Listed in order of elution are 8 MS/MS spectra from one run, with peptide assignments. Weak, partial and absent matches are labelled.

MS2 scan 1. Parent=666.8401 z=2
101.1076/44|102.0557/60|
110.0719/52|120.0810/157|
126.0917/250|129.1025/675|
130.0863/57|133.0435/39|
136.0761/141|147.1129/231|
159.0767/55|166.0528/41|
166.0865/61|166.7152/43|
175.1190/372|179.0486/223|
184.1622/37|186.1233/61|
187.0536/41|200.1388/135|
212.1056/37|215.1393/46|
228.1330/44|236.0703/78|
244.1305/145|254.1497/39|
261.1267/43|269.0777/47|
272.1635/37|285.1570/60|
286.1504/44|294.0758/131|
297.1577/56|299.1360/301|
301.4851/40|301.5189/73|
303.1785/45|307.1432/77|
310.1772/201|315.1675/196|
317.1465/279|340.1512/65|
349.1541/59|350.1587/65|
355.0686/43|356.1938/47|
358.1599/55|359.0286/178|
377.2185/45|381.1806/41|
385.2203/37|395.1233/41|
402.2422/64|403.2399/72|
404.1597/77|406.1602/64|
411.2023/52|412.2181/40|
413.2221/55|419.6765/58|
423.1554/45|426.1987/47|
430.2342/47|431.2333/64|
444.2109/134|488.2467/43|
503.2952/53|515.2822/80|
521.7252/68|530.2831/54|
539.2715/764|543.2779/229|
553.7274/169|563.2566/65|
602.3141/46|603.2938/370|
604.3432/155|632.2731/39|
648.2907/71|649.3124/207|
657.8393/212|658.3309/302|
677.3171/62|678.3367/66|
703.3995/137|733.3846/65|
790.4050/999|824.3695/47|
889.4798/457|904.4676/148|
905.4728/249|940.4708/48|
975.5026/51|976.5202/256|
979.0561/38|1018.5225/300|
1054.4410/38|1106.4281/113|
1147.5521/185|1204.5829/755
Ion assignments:
* 175.12 = y1 +R
* 303.18 = y2 +Q
* 402.24 = y3 +V
* 503.30 = y4 +T
* 604.34 = y5 +T
* 733.38 = y6 +E
* 790.41 = y7 +G
* 889.48 = y8 +V
* 1018.52 = y9 +E
* 1147.55 = y10 +E
* 1204.58 = y11 +G
* 186.12 = b2 +KG
* 315.17 = b3 +E
* 444.21 = b4 +E
* 543.28 = b5 +V
* 286.15 = y2-17
* 385.22 = y3-17
* 297.16 = b3-18
* 426.20 = b4-18
* 101.11 = a1
* 515.28 = a5
* 657.84 = p-18^2
* 658.33 = p-17^2
* 340.15 = int(EEV-18)
* 358.16 = int(EEV)
* 102.06 = immonium E
Peptide call: KGEEVGETTVQR
Certainty: 0.99
Other contenders: none found
Precursor mass error: -1.8 ppm; Backbone bonds with an ion: 11 of 11; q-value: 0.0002

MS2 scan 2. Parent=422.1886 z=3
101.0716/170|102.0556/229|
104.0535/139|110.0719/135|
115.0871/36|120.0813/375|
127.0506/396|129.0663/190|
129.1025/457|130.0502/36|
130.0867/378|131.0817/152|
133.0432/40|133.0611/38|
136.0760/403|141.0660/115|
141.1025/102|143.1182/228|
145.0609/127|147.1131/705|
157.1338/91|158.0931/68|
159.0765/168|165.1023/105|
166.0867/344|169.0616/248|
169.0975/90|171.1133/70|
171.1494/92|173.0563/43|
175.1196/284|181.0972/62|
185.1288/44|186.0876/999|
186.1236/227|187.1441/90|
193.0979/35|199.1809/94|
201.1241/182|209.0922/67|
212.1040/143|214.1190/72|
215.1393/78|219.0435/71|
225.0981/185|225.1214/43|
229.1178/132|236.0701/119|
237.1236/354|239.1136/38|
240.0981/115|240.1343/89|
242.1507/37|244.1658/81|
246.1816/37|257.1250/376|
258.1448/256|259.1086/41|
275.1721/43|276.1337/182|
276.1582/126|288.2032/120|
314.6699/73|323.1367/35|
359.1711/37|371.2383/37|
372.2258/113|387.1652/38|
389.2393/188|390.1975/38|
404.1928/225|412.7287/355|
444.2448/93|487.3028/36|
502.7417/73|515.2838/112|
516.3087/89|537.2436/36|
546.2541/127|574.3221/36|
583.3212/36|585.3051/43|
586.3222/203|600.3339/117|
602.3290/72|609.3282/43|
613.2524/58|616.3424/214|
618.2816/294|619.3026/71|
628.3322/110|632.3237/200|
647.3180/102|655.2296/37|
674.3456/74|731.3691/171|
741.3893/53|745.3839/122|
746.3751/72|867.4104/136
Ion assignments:
* 147.11 = y1 +K
* 276.16 = y2 +E
* 389.24 = y3 +L
* 609.33 = y5 +GY
* 867.41 = y7 +EE
* 502.74 = y8^2 +H
* 546.25 = y9^2 +S
* 173.06 = b2 +GD
* 655.23 = b6
* 129.10 = y1-18
* 130.09 = y1-17
* 258.14 = y2-18
* 537.24 = y9-18^2
* 145.06 = a2
* 102.06 = immonium E
* 110.07 = immonium H
* 136.08 = immonium Y
Peptide call: GDSHEEGYLEK via the M+1 peak
Certainty: 0.99
Other contenders: none found
Backbone bonds with an ion: 7 of 10; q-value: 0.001; Species: Gallus gallus

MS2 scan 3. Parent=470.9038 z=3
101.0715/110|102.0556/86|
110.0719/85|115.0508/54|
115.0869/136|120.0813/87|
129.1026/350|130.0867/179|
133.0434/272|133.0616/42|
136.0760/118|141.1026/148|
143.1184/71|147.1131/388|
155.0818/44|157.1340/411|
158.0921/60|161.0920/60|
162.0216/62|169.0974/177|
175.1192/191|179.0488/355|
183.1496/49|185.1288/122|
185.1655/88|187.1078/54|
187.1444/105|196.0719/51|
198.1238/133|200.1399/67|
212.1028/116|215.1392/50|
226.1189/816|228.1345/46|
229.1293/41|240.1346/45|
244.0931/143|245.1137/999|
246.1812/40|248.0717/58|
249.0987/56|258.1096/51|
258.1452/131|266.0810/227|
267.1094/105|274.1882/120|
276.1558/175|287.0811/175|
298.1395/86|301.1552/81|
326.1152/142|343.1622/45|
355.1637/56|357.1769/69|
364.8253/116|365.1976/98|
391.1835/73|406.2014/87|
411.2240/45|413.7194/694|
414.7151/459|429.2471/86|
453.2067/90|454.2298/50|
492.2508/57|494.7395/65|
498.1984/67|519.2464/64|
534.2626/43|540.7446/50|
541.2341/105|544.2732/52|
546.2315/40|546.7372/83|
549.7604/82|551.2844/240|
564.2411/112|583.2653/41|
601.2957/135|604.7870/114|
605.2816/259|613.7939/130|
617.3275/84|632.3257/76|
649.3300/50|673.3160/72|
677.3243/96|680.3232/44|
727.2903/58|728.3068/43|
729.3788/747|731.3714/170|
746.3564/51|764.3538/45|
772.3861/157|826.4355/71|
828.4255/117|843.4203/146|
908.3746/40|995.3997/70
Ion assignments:
* 147.11 = y1 +K
* 492.25 = y7^2
* 549.76 = y8^2 +D
* 613.79 = y9^2 +Q
* 185.13 = b2 +AI
* 995.40 = b8
* 129.10 = y1-18
* 130.09 = y1-17
* 200.14 = y3-17^2
* 604.79 = y9-18^2
* 605.28 = y9-17^2
* 546.23 = b9-17^2
* 157.13 = a2
* 101.07 = immonium Q
* 102.06 = immonium E
* 110.07 = immonium H
Peptide call: AIQDDEH[+57.0215]ELRK
Certainty: 0.45
Other contenders: AIQDDE[+57.0215]HELRK (confidence 0.10); AIQDDEHE[+57.0215]LRK (confidence 0.10); something unlisted (confidence 0.35)

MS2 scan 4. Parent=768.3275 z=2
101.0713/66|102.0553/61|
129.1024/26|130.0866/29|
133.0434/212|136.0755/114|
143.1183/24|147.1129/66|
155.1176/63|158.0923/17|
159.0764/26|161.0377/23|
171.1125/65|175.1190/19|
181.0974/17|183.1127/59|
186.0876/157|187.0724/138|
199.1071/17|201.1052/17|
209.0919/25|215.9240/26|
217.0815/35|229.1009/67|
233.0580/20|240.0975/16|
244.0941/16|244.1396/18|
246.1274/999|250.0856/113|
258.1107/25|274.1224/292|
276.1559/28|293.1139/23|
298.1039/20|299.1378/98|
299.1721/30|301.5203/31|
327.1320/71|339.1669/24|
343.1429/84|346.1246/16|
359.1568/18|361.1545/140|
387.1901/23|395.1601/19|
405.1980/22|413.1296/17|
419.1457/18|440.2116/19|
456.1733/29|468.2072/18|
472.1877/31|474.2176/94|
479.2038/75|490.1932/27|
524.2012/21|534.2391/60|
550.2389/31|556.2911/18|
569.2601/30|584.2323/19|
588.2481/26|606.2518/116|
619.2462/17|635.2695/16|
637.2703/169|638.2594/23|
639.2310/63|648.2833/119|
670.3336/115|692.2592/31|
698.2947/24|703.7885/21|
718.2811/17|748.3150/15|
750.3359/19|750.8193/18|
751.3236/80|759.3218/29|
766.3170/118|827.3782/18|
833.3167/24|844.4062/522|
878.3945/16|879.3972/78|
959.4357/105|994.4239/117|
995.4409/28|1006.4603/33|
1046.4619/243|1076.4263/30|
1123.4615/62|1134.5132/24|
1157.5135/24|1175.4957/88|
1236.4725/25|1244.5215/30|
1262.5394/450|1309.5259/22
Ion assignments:
* 147.11 = y1 +K
* 276.16 = y2 +E
* 405.20 = y3 +E
* 534.24 = y4 +E
* 648.28 = y5 +N
* 844.41 = y7 +PV
* 959.44 = y8 +D
* 1046.46 = y9 +S
* 1262.54 = y11 +SE
* 274.12 = b2 +C[+57.0215]L
* 361.15 = b3 +S
* 490.19 = b4 +E
* 692.26 = b6 +SD
* 129.10 = y1-18
* 130.09 = y1-17
* 387.19 = y3-18
* 827.38 = y7-17
* 1244.52 = y11-18
* 343.14 = b3-18
* 472.19 = b4-18
* 133.04 = a1
* 246.13 = a2
* 759.32 = p-18^2
* 217.08 = int(SE)
* 244.09 = int(NE)
* 440.21 = int(PVNE)
* 569.26 = int(PVNEE)
* 698.29 = int(PVNEEE)
* 102.06 = immonium E
Peptide call: C[+57.0215]LSESDPVNEEEK
Certainty: 0.99
Other contenders: none found
Precursor mass error: -3.4 ppm; Backbone bonds with an ion: 10 of 12; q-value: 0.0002

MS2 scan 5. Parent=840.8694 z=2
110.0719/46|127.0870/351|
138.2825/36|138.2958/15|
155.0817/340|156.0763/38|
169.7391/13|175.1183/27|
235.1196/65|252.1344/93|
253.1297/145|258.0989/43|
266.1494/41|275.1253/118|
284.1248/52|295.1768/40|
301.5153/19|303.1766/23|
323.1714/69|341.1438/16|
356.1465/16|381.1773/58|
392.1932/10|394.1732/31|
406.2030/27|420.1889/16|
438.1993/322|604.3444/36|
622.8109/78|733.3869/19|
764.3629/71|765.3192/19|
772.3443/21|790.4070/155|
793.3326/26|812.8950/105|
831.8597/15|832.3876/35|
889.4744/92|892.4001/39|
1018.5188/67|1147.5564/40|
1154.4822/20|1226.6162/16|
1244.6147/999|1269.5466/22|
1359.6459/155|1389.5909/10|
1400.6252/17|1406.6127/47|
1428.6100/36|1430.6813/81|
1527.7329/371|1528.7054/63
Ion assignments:
* 156.08 = y1 +H
* 253.13 = y2 +P
* 1269.55 = y12
* 1406.61 = y13 +H
* 772.34 = y14^2 +H
* 275.13 = b2 +HH
* 1428.61 = b13
* 235.12 = y2-18
* 394.17 = b3-18
* 831.86 = p-18^2
* 110.07 = immonium H
Peptide call: HHHTDGAYFGTGFPH
Certainty: 0.80
Other contenders: something unlisted (confidence 0.20)

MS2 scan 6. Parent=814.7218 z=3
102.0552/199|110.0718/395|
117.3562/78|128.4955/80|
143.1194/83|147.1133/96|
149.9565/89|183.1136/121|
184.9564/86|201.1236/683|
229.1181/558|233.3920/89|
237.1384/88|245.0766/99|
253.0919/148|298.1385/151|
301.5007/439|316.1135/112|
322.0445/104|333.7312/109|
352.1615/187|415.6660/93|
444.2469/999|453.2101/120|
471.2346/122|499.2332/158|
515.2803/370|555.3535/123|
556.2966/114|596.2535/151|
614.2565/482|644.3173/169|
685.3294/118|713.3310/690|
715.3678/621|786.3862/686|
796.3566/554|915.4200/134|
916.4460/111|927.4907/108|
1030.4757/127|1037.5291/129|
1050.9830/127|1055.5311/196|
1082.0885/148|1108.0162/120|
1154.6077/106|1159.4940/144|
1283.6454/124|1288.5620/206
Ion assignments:
* 147.11 = y1 +K
* 444.25 = y4 +PAE
* 515.28 = y5 +A
* 644.32 = y6 +E
* 715.37 = y7 +A
* 786.39 = y8 +A
* 1030.48 = y10 +DE
* 1159.49 = y11 +E
* 1288.56 = y12 +E
* 1050.98 = y20^2
* 229.12 = b2 +EV
* 1055.53 = b10
* 1154.61 = b11 +V
* 1283.65 = b12 +E
* 1037.53 = b10-18
* 102.06 = a1
* 201.12 = a2
* 245.08 = int(ED)
* 298.14 = int(EAP)
* 316.11 = int(GEE)
Peptide call: EVLGEEAK[+57.0215]AAVEEDEAAEAPAEK
Certainty: 0.60
Other contenders: EVLGE[+57.0215]EAKAAVEEDEAAEAPAEK (confidence 0.05); EVLGEE[+57.0215]AKAAVEEDEAAEAPAEK (confidence 0.05); something unlisted (confidence 0.30)

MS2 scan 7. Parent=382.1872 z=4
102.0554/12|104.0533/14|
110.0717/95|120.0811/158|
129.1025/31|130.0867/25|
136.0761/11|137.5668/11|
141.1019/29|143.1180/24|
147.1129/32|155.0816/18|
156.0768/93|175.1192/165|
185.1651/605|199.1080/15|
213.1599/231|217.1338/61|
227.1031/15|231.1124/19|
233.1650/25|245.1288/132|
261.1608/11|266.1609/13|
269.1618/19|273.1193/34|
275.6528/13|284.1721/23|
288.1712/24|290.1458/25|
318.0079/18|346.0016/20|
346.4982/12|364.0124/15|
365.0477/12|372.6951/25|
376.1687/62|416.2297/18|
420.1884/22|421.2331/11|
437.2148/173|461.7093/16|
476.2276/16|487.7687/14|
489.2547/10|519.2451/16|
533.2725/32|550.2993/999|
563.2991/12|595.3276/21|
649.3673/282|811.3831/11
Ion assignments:
* 147.11 = y1 +K
* 284.17 = y2 +H
* 421.23 = y3 +H
* 811.38 = y6 +NEF
* 519.25 = y8^2 +PE
* 346.50 = y8^3
* 245.13 = b2 +PF
* 376.17 = b3 +M
* 489.25 = b4 +I
* 129.10 = y1-18
* 130.09 = y1-17
* 266.16 = y2-18
* 461.71 = y7-18^2
* 217.13 = a2
* 102.06 = immonium E
* 104.05 = immonium M
* 110.07 = immonium H
* 120.08 = immonium F
Peptide call: PFMIPENEFHHK
Certainty: 0.95
Other contenders: none found
Precursor mass error: +0.9 ppm; Backbone bonds with an ion: 7 of 11; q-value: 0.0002; Species: Gallus gallus

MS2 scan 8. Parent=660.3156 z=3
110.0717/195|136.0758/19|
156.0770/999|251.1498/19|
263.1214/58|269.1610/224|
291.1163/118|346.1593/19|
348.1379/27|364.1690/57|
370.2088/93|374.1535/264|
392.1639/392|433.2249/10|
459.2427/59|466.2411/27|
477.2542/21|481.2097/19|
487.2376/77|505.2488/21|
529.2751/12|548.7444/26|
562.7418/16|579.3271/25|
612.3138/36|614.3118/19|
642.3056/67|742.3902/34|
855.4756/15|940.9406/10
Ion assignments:
* 466.24 = y4
* 579.33 = y5 +L
* 742.39 = y6 +Y
* 855.48 = y7 +L
* 481.21 = b9^2
* 562.74 = b10^2 +Y
* 529.28 = y9-18^2
* 110.07 = immonium H
* 136.08 = immonium Y
Peptide call: VSEAHEHNGYLYLGSFR
Certainty: 0.90
Other contenders: none found
Precursor mass error: -4.2 ppm; Backbone bonds with an ion: 5 of 16; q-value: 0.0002; Species: Gallus gallus

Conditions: Automated in-StageTip (PreOmics iST) lysis, reduction and alkylation at 95 °C, trypsin/LysC digestion; eukaryotic peptides fractionated into 8 high-pH reversed-phase fractions; nanoLC on uPAC micropillar columns, label-free DDA on Q Exactive HF-X. The protease here was trypsin. These are HCD spectra.